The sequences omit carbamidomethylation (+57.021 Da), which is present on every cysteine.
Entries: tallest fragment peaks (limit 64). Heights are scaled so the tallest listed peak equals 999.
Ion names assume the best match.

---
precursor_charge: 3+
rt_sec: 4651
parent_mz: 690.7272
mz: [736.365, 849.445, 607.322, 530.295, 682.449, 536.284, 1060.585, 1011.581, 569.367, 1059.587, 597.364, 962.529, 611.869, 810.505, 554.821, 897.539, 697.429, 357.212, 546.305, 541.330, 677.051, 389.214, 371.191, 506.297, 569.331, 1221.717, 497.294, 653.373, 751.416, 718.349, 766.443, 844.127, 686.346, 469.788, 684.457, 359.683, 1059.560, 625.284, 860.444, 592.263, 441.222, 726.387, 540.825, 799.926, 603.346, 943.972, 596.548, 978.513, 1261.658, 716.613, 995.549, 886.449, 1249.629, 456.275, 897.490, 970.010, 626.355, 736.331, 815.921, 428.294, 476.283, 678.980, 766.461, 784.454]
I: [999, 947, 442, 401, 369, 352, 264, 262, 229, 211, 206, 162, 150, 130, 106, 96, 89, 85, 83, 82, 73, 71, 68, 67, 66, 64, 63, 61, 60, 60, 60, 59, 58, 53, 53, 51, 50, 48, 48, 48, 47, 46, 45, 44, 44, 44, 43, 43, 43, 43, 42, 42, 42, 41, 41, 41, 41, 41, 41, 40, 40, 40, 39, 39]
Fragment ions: y4 389.214; y5 +F 536.284; y6 +A 607.322; y7 +E 736.365; y8 +L 849.445; y9 +L 962.529; y10 +P 1059.587; y10++ 530.295; b3 +IKD 357.212; b4 +V 456.275; b5 +I 569.367; b6 +L 682.449; b7 +Q 810.505; b8 +S 897.539; b9 +N 1011.581; b9++ 506.297; b10++ +P 554.821; b11 +L 1221.717; y7-H2O 718.349; y7-H2O++ 359.683; y13-NH3++ 686.346; b9-H2O++ 497.294; b10-NH3++ 546.305; y10 iso1 1060.585
Assignment: IKDVILQSNPLLEAFGNAK
Probability: 0.99
PTMs: none
Chemical formula: C94H156N24O28
Calculated monoisotopic mass: 2069.1521 Da
Precursor mass error: +3.7 ppm
Matched intensity: 71%
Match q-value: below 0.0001
Neutral mass: 2069.160 Da
Stretches of unproven order: I1-D3, G16-K19

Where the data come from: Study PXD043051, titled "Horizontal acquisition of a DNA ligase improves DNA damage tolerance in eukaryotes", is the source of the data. Derived from Adineta vaga. The sample: material: whole animal soluble protein extract. The peptides come from proteins digested with trypsin. Instrument = timsTOF Pro.